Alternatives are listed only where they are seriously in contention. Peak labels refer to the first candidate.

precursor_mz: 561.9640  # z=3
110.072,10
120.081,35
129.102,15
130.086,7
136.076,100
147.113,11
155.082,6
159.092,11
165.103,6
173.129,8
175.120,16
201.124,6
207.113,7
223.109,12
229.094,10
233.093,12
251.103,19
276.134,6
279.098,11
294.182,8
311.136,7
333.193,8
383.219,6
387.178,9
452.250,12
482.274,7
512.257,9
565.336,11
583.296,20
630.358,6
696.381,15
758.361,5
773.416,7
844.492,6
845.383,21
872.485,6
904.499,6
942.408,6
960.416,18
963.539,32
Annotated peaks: y1+ +R (175.12) | y3+ +AH (383.22) | y4+ +E (512.26) | y5+ +A (583.30) | y6+ +L (696.38) | y9+ +PGL (963.54) | y9++ (482.27) | Imm-H (110.07) | Imm-F (120.08)
Rank 1: SGTTVFQPGLLAEAHR, probability 90%
Mods: none
Calculated mass: 1682.8740 Da
Cleavages seen: 6 of 15
Order not shown by the fragments: S1-Q7, P8-L10, A14-H15

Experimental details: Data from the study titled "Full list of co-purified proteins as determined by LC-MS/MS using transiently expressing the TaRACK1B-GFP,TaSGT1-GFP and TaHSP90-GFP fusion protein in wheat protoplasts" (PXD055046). Taxon: Triticum aestivum. Protoplasts harvested 16 h after transfection, lysed, immunoprecipitated on beads, glycine elution; SDS lysis, overnight trypsin digestion, C18 desalting; nanoLC (Easy nLC) Q Exactive LC-MS/MS, data-dependent acquisition. The sample: material: protoplasts; genotype: transient expression of TaSGT1-GFP; treatment: bait TaSGT1-GFP; time: 16 h after transfection; extract: immunoprecipitation eluate. Protease used: trypsin. Dissociation method: HCD.